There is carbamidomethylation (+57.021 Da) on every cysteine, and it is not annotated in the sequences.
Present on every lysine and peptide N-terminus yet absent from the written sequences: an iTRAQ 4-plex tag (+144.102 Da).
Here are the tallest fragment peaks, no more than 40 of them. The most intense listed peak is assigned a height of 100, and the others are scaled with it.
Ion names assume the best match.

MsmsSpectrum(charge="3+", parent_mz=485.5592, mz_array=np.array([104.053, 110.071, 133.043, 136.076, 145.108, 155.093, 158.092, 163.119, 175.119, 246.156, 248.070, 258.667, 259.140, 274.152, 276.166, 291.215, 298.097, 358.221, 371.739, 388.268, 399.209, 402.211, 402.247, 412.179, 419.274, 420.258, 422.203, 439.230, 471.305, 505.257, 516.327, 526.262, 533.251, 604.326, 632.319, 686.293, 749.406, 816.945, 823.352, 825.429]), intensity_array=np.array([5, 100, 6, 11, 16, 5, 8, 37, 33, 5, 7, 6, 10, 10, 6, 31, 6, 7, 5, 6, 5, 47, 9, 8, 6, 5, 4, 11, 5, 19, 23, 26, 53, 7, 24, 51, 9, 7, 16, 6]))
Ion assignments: imm H at 110.071; b(3) at 533.251; y(5) at 686.293; b(2) at 402.211; y(1) at 175.119; y(4) at 526.262; b(4) at 632.319; a(3) at 505.257; cleaved tag at 145.108; y(6) at 823.352; y(3) at 439.230; imm Y at 136.076; y(2)-NH3 at 259.140; b(1) at 274.152; y(1)-NH3 at 158.092; y(6) 2+ at 412.179; internal CS at 248.070; a(4) at 604.326; y(2) at 276.166; imm C(cam) at 133.043; internal HC at 298.097; imm M at 104.053; a(1) at 246.156; y(3)-NH3 at 422.203
Peptide matches: {"EQMVHCSYTR": 0.99}
PTMs: only the fixed ones
Theoretical neutral mass: 1453.6564 Da
Mass error: -0.4 ppm
Share of listed intensity explained: 74%
Cleavages seen: 9 of 9
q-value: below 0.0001
Protein match: Lymphocyte antigen 6 complex locus protein G5c (Ly6g5c, Q8K1T5)
Protein's organism: Mus musculus
Residues the ladder does not order: none

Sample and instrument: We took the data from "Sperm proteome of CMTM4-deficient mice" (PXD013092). Sample origin: Mus musculus. Sample details: material: sperm; itraq mix: Cmtm4 knockout and wild type. The digestion used trypsin. Spectra from Q Exactive.